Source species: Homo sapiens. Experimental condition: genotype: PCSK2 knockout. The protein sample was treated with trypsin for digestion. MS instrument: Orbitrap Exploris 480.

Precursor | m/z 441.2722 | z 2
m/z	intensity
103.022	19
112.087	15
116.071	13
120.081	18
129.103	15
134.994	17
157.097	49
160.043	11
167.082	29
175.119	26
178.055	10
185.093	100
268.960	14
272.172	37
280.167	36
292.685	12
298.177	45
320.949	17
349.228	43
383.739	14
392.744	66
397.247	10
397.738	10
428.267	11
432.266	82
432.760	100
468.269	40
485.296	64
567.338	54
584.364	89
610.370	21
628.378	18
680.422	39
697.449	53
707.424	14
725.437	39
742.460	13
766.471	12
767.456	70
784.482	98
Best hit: SPRLRPR 80% or another sequence or form 20%
Measured neutral mass: 880.530 Da
Peak assignments: [(112.087, "imm(R-NH3)"), (157.097, "a(2)"), (167.082, "b(2)-H2O"), (175.119, "y(1)"), (185.093, "b(2)"), (272.172, "y(2)"), (349.228, "y(5)²⁺"), (428.267, "y(3)"), (432.266, "p-H2O²⁺"), (432.760, "p-NH3²⁺"), (610.370, "b(5)"), (680.422, "y(5)-NH3"), (697.449, "y(5)"), (707.424, "b(6)")]